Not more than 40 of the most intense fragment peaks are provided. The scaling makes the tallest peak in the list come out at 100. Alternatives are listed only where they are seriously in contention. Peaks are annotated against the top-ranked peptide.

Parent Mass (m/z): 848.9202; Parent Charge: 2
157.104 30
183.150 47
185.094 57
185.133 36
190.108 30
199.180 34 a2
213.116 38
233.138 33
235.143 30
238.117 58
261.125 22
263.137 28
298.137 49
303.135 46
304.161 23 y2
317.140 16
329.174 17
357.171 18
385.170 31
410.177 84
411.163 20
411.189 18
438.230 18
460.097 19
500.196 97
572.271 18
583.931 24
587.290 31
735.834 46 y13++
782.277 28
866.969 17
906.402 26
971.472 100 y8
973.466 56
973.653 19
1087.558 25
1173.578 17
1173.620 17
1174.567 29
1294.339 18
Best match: IIPSAEDPNEDIVER
Match confidence: 60%

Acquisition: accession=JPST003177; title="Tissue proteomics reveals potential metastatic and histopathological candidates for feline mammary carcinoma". Sample details: organism: Felis catus; health: feline mammary carcinoma. The proteins were cleaved with trypsin.